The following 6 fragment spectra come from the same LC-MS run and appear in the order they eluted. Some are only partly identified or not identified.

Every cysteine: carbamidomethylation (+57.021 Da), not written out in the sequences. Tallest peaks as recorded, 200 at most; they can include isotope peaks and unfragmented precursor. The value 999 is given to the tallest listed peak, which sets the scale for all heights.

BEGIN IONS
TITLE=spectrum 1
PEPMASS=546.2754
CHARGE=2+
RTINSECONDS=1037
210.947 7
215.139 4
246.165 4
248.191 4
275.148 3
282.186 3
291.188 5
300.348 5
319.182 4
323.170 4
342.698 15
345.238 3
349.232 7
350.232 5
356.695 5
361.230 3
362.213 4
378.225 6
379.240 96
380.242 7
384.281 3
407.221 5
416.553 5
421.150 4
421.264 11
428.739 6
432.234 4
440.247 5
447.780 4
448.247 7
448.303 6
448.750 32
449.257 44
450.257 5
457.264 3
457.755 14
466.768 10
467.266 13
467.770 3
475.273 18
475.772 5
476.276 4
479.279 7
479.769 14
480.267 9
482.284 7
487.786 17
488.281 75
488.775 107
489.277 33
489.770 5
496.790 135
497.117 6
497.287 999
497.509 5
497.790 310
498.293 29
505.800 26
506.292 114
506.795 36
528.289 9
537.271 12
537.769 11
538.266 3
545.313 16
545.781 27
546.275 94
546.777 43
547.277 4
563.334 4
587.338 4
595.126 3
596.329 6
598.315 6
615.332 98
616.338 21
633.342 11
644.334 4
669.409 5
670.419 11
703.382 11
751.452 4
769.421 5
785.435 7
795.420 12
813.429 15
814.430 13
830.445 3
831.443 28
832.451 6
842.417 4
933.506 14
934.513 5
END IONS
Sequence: R(+6)QSAPS(ph)PTR(+6) - 95% or R(+6)QSAPSPT(ph)R(+6) - 5%
Positional isomers that this scan does not fully resolve.
Modifications: a heavy SILAC label on R1, phosphorylation on S6 and a heavy SILAC label on R9; Formula: C28[13C]12H71N16O17P; Theoretical neutral mass: 1090.5323 Da
Fragment annotation, taking the likeliest candidate: 282.186 y2, 291.188 b2, 356.695 b7-H3PO4(2+), 361.230 y3-H2O, 362.213 y3-NH3, 378.225 b3, 379.240 y3, 380.242 y3 M+1, 407.221 b8-H3PO4(2+), 421.264 a4, 432.234 b4-NH3, 449.257 b4, 450.257 b4 M+1, 497.287 precursor-H3PO4(2+), 497.790 precursor-H3PO4(2+) M+1, 498.293 precursor-H3PO4(2+) M+2, 528.289 b5-H2O, 537.271 precursor-H2O(2+), 537.769 precursor-H2O(2+) M+1, 538.266 precursor-H2O(2+) M+2, 546.275 precursor(2+), 546.777 precursor(2+) M+1, 547.277 precursor(2+) M+2, 615.332 b6-H3PO4, 616.338 b6-H3PO4 M+1, 703.382 y7-H3PO4, 813.429 b8-H3PO4, 814.430 b8-H3PO4 M+1, 831.443 y8-H3PO4, 832.451 y8-H3PO4 M+1

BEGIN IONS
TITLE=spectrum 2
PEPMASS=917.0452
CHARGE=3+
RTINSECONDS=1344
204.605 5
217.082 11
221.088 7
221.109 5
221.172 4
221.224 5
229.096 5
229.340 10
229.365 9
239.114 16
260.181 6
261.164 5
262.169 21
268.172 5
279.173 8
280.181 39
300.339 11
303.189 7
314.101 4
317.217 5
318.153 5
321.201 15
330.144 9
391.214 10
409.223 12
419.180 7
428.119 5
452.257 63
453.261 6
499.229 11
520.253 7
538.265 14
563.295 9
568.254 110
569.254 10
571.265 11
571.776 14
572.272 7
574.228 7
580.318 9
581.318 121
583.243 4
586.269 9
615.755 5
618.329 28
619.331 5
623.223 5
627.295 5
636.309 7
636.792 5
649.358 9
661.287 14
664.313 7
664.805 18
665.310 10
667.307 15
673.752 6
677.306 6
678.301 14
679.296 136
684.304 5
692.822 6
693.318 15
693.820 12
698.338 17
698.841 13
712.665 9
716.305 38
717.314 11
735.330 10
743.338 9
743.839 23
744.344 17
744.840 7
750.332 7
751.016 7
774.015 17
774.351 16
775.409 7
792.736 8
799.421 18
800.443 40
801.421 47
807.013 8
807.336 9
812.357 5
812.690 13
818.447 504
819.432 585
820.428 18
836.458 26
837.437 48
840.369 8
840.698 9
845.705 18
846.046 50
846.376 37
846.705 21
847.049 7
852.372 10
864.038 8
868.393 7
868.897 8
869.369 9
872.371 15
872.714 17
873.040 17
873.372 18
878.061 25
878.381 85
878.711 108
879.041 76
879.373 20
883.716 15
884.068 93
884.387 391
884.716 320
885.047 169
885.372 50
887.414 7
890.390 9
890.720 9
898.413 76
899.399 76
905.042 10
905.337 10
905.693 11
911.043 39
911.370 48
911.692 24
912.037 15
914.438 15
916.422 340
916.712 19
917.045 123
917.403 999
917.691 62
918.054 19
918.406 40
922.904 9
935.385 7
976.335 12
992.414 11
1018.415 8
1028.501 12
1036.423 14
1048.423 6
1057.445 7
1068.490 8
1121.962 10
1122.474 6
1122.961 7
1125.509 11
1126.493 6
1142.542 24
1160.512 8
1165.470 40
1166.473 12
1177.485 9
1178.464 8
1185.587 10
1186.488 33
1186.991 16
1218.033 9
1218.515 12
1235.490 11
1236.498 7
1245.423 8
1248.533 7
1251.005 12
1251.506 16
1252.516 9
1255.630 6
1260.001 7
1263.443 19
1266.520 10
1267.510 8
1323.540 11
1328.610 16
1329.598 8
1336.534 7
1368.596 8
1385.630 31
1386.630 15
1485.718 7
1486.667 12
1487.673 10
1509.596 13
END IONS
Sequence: DTDS(ph)DR(+6)EAGTETGGENNDK(+4)EEEEK(+4) - 98%
Modifications: phosphorylation on S4, a heavy SILAC label on R6, a SILAC label on K19 and a SILAC label on K24; Formula: C95[13C]6H152[2H]8N31O56P; Theoretical neutral mass: 2748.1066 Da
Fragment annotation: 217.082 b2, 262.169 y2-H2O, 280.181 y2, 314.101 b3-H2O, 391.214 y3-H2O, 409.223 y3, 520.253 y4-H2O, 538.265 y4, 571.776 y9(2+), 583.243 b11-H3PO4(2+), 623.223 b11-H2O(2+), 627.295 y10-H2O(2+), 664.805 y11(2+), 665.310 y11(2+) M+1, 667.307 y5, 673.752 b12-H2O(2+), 684.304 y12-H2O(2+), 693.318 y12(2+), 693.820 y12(2+) M+1, 735.330 y13-NH3(2+), 743.839 y13(2+), 744.344 y13(2+) M+1, 744.840 y13(2+) M+2, 799.421 y6, 878.381 y16-H2O(2+), 884.387 precursor-H3PO4(3+), 884.716 precursor-H3PO4(3+) M+1, 885.047 precursor-H3PO4(3+) M+2, 911.043 precursor-H2O(3+), 911.370 precursor-H2O(3+) M+1, 917.045 precursor(3+), 922.904 y17(2+), 935.385 b9-H3PO4, 976.335 b8, 1028.501 y8, 1036.423 b10-H3PO4, 1057.445 b20-H3PO4(2+), 1068.490 y19(2+), 1121.962 b21-H3PO4(2+), 1125.509 y9-NH3, 1142.542 y9, 1160.512 y21-H3PO4(2+), 1165.470 b11-H3PO4, 1166.473 b11-H3PO4 M+1, 1186.488 b22-H3PO4(2+), 1186.991 b22-H3PO4(2+) M+1, 1218.033 y22-H3PO4(2+), 1235.490 b22(2+), 1245.423 b11-H2O, 1251.005 b23-H3PO4(2+), 1251.506 b23-H3PO4(2+) M+1, 1263.443 b11, 1266.520 b12-H3PO4, 1323.540 b13-H3PO4, 1328.610 y11, 1368.596 y12-NH3, 1385.630 y12, 1386.630 y12 M+1, 1486.667 y13, 1487.673 y13 M+1, 1509.596 b15-H3PO4

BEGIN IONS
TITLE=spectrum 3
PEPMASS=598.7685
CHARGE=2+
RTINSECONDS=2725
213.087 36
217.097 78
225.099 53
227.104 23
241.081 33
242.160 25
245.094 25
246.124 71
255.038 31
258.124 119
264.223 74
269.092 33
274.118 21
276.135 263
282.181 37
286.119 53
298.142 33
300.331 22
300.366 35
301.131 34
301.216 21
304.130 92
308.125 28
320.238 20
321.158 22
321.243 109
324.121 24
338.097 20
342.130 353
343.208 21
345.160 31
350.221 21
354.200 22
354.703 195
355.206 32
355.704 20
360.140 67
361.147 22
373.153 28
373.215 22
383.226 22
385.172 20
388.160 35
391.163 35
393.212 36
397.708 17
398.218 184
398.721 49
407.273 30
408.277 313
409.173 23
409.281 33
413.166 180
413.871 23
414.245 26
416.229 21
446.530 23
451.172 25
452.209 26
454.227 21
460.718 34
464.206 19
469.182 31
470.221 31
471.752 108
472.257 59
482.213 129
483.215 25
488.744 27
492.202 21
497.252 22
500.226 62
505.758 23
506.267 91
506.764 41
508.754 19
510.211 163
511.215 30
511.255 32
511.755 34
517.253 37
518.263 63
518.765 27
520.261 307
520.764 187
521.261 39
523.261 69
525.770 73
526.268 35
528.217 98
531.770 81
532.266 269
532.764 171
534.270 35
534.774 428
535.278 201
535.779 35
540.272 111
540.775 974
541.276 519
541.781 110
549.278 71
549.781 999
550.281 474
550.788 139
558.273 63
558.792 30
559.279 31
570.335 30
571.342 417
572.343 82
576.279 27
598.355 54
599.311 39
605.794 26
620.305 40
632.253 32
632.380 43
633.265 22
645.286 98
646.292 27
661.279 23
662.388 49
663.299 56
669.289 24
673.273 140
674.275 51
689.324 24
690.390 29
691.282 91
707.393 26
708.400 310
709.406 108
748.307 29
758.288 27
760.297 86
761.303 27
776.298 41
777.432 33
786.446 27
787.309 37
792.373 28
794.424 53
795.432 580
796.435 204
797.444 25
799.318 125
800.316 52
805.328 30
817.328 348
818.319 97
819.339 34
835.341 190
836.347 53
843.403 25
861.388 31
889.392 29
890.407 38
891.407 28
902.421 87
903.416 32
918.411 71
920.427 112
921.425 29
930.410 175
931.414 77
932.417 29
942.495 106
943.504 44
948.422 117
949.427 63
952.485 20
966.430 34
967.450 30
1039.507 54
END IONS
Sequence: SS(ph)FSHYSGLK(+4) - 60% or S(ph)SFSHYSGLK(+4) - 40%
Positional isomers that this scan does not fully resolve.
Fragment annotation, taking the likeliest candidate: 255.038 b2, 264.223 y2, 304.130 b3-H3PO4, 308.125 YSG internal, 321.243 y3, 354.703 y6(2+), 355.206 y6(2+) M+1, 355.704 y6(2+) M+2, 388.160 SHY internal, 391.163 b4-H3PO4, 398.218 y7(2+), 398.721 y7(2+) M+1, 408.277 y4, 409.281 y4 M+1, 471.752 y8(2+), 472.257 y8(2+) M+1, 506.267 y9-H3PO4(2+), 506.764 y9-H3PO4(2+) M+1, 528.217 b5-H3PO4, 549.781 precursor-H3PO4(2+), 550.281 precursor-H3PO4(2+) M+1, 550.788 precursor-H3PO4(2+) M+2, 571.342 y5, 572.343 y5 M+1, 690.390 y6-H2O, 691.282 b6-H3PO4, 708.400 y6, 709.406 y6 M+1, 795.432 y7, 796.435 y7 M+1, 797.444 y7 M+2, 835.341 b8-H3PO4, 836.347 b8-H3PO4 M+1, 942.495 y8, 943.504 y8 M+1, 948.422 b9-H3PO4, 949.427 b9-H3PO4 M+1

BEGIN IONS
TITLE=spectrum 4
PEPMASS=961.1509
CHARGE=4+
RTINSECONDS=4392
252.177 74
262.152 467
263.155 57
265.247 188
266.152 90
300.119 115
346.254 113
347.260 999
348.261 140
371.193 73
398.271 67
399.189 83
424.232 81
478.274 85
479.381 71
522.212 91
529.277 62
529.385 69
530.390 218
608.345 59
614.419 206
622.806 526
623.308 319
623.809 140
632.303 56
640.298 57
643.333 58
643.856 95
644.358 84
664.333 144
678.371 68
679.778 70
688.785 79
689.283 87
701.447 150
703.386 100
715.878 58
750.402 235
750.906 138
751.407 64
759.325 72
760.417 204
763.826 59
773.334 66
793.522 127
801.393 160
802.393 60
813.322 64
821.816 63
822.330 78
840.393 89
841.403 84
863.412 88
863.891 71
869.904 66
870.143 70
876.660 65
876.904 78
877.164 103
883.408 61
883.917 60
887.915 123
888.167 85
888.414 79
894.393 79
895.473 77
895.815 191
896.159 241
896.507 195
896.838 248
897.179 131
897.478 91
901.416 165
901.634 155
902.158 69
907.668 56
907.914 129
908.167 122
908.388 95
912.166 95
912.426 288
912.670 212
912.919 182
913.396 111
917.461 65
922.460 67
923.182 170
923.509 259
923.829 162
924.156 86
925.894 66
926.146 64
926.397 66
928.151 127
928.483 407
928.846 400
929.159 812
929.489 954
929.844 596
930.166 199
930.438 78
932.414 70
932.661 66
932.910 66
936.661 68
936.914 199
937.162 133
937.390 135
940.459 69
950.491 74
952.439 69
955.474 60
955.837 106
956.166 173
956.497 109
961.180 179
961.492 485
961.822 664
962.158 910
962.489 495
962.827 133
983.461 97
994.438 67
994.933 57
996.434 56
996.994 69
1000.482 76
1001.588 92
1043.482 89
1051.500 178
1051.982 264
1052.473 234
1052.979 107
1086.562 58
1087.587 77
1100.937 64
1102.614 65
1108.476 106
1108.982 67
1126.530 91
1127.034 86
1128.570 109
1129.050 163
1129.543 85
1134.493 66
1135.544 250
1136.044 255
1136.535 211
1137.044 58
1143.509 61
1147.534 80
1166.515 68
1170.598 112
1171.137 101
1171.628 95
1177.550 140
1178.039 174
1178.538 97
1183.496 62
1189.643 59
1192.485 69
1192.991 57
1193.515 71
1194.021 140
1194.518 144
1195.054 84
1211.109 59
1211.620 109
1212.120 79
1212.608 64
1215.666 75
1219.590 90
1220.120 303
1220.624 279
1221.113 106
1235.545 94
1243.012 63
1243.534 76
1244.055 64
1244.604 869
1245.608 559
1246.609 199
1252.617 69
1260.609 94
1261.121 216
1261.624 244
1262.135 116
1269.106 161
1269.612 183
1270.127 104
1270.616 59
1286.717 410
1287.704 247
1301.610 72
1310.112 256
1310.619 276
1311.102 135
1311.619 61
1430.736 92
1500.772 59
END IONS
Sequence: TS(ph)PRPAS(ph)PARS(ph)GS(ph)PAPETTNESVPFAQHSSLDSR - 60% or T(ph)SPRPAS(ph)PARS(ph)GS(ph)PAPETTNESVPFAQHSSLDSR - 25% or other - 15%
Positional isomers that this scan does not fully resolve.
Fragment annotation, taking the likeliest candidate: 262.152 y2, 263.155 y2 M+1, 266.152 PAP internal, 399.189 APET internal, 424.232 b4-H3PO4, 522.212 b4, 622.806 y11(2+), 623.308 y11(2+) M+1, 623.809 y11(2+) M+2, 664.333 y6, 759.325 b7-H3PO4, 801.393 y7, 802.393 y7 M+1, 821.816 b15-H3PO4(2+), 887.915 y16(2+), 888.414 y16(2+) M+1, 912.426 y8-NH3, 936.661 precursor-H3PO4(4+), 936.914 precursor-H3PO4(4+) M+1, 937.162 precursor-H3PO4(4+) M+2, 983.461 y9-NH3, 994.438 y18-NH3(2+), 994.933 y18-NH3(2+) M+1, 1000.482 y9, 1051.500 y19(2+), 1126.530 y21-H2O(2+), 1127.034 y21-H2O(2+) M+1, 1135.544 y21(2+), 1136.044 y21(2+) M+1, 1136.535 y21(2+) M+2, 1137.044 y21(2+) M+3, 1147.534 y10, 1244.604 y11, 1245.608 y11 M+1, 1246.609 y11 M+2

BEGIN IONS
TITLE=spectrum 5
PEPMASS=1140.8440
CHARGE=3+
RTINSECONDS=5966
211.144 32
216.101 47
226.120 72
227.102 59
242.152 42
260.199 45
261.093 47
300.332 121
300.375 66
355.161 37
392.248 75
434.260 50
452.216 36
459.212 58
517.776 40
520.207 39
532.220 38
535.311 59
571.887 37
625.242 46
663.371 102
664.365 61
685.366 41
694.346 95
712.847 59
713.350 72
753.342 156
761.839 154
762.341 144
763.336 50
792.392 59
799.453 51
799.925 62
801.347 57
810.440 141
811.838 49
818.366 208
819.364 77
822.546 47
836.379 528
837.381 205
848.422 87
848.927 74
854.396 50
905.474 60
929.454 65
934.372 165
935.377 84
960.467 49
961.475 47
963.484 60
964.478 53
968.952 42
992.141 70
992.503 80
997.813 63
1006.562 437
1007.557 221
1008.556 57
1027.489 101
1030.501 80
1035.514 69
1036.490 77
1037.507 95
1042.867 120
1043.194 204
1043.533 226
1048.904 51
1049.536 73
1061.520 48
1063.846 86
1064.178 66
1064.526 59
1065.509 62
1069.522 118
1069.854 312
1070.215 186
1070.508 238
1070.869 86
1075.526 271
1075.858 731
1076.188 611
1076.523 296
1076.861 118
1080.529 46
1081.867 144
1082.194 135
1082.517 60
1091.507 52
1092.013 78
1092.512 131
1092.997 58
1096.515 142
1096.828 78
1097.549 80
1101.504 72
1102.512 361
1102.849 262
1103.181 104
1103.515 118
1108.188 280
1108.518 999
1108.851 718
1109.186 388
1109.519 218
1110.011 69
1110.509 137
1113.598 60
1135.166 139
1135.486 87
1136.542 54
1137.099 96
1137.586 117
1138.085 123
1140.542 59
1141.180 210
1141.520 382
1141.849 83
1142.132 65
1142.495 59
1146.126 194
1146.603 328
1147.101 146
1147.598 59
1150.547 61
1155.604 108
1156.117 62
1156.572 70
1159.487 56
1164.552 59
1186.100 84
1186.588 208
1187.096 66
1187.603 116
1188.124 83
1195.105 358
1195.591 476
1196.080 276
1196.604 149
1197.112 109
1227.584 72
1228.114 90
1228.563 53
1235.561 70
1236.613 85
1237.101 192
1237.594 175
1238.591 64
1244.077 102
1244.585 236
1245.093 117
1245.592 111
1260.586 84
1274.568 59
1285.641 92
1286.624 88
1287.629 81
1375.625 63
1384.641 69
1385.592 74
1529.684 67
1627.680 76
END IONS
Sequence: FSDSTSKT(ph)PPQEELPT(ph)RVSS(ph)PVFGATSSIK - 30% or FSDSTSKT(ph)PPQEELPTRVS(ph)S(ph)PVFGATSSIK - 15% or FS(ph)DSTSKTPPQEELPT(ph)RVS(ph)SPVFGATSSIK - 10% or FSDS(ph)TSKTPPQEELPT(ph)RVS(ph)SPVFGATSSIK - 10% or other - 35%
Positional isomers that this scan does not fully resolve.
Fragment annotation, taking the likeliest candidate: 260.199 y2, 355.161 PQE internal, 434.260 y4, 452.216 PPQE internal, 520.207 b5-H2O, 535.311 y5, 625.242 b6, 663.371 y7, 694.346 PPQEEL internal, 753.342 b7, 810.440 y8, 836.379 b8-H3PO4, 837.381 b8-H3PO4 M+1, 848.422 y16-H3PO4(2+), 848.927 y16-H3PO4(2+) M+1, 934.372 b8, 935.377 b8 M+1, 1006.562 y10, 1007.557 y10 M+1, 1008.556 y10 M+2, 1030.501 b10-H3PO4, 1108.188 precursor-H3PO4(3+), 1108.518 precursor-H3PO4(3+) M+1, 1108.851 precursor-H3PO4(3+) M+2, 1109.186 precursor-H3PO4(3+) M+3, 1135.166 precursor-NH3(3+), 1195.105 y22-H3PO4(2+), 1235.561 y22-NH3(2+), 1244.077 y22(2+), 1244.585 y22(2+) M+1, 1245.093 y22(2+) M+2, 1245.592 y22(2+) M+3, 1260.586 y12, 1385.592 b12, 1627.680 b14

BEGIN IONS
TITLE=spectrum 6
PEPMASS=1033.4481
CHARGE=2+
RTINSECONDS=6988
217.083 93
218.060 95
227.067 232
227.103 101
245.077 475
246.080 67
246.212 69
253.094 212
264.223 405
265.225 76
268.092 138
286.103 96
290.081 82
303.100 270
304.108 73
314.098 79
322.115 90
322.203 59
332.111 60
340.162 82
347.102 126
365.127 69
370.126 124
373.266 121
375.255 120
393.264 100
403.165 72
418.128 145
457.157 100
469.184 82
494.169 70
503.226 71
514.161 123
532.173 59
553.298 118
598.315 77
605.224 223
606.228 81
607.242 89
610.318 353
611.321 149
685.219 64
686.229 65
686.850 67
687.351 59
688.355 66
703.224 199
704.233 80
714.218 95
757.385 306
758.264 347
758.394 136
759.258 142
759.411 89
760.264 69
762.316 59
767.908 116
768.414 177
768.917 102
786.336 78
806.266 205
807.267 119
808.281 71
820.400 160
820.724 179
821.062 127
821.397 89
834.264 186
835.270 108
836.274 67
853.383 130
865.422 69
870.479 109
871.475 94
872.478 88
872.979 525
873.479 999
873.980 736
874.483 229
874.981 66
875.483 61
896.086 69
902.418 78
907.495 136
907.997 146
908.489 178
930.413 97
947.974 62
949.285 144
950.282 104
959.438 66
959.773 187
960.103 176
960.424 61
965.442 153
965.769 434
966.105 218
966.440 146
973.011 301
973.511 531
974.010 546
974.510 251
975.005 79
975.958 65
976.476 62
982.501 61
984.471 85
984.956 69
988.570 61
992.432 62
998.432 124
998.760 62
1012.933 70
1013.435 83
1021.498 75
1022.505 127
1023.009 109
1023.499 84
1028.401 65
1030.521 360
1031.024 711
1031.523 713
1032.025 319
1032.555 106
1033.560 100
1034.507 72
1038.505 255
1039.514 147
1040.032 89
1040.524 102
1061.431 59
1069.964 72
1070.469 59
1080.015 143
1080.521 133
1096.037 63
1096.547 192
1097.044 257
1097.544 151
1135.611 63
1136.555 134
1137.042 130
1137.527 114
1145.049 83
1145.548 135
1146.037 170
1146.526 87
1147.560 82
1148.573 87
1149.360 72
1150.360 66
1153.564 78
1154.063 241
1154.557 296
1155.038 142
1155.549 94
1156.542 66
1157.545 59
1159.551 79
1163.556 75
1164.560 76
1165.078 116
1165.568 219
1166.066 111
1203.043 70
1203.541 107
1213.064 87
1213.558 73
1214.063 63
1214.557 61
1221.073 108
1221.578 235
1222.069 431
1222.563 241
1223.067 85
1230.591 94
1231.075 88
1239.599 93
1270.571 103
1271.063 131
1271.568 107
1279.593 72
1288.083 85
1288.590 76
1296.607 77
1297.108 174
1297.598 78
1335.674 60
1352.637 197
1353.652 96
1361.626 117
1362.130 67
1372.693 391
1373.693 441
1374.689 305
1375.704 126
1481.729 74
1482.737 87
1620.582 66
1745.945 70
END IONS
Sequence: DHS(ph)FFSNLPDDIFENGK(+4) - 65% or DHSFFS(ph)NLPDDIFENGK(+4) - 5% or other - 30%
Positional isomers that this scan does not fully resolve.
Fragment annotation, taking the likeliest candidate: 253.094 b2, 322.115 b3-H3PO4, 322.203 y3, 469.184 b4-H3PO4, 598.315 y5, 930.413 b8-H3PO4, 984.471 precursor-H3PO4(2+), 1028.401 b8, 1038.505 y9, 1039.514 y9 M+1, 1040.524 y9 M+2, 1481.729 y13-H2O, 1482.737 y13-H2O M+1

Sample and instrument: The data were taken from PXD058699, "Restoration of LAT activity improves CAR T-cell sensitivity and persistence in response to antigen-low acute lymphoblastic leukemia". Species of origin: Homo sapiens. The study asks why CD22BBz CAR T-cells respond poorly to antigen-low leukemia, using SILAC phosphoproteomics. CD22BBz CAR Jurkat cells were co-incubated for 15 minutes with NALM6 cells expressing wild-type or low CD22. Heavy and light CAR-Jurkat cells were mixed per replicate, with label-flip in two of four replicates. Sample conditions: strain: Jurkat (CD22BBz CAR clone) co-incubated with NALM6; material: cells; time: 15 min co-incubation; extract: phosphopeptides (TiO2 and Fe-NTA enrichment); fraction: high pH fraction 11. Proteins were proteolysed with trypsin. Fragmentation by HCD; spectra measured on Q Exactive HF-X.